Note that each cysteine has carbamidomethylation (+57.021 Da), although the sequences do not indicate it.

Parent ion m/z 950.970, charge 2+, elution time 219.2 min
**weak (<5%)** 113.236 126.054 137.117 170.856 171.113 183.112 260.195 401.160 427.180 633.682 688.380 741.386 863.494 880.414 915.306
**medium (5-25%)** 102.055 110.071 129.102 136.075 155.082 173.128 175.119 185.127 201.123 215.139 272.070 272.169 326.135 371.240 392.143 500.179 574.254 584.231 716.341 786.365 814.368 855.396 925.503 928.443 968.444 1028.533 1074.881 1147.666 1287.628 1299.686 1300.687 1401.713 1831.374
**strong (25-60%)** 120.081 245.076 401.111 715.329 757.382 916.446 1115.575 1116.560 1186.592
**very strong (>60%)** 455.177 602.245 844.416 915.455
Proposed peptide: [Gln->pyro-Glu]-QVDEFLASIASPSSDVPR [99%]
Chemical formula: C83H129N21O30 | Backbone bonds with an ion: 12 of 17 | Protein: Inositol hexakisphosphate and diphosphoinositol-pentakisphosphate kinase 2 (PPIP5K2, O43314) | Position in protein: 1142-1159 | Order not shown by the fragments: Q1-D3, P12-D15
Assigned peaks:
915.455 → y9
455.177 → b4
602.245 → b5
844.416 → y8
757.382 → y7
715.329 → b6
245.076 → internal-DE
1115.575 → y11
120.081 → imm(F)
1186.592 → y12
1028.533 → y10
175.119 → y1
786.365 → b7
272.169 → y2
102.055 → imm(E)
392.143 → internal-DEF
371.240 → y3
326.135 → b3
574.254 → a5
185.127 → internal-LA
1300.687 → y13 M+1
1299.686 → y13
201.123 → internal-SI
584.231 → b5-H2O
855.396 → b8-H2O
173.128 → internal-SI-CO
183.112 → a2
427.180 → a4

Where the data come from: Source organism: Homo sapiens. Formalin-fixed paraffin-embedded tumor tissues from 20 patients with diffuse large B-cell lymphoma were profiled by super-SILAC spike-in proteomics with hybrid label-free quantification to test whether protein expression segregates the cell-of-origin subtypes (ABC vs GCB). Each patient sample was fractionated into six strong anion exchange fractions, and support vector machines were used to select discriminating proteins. Conditions of this sample: material: formalin-fixed paraffin-embedded tumor tissue; clinical group: diffuse large B-cell lymphoma; mixed: patient tumor and super-SILAC cell line standard; extract: tryptic peptides, strong anion exchange fractionation. The digestion used trypsin. The method of fragmentation was HCD.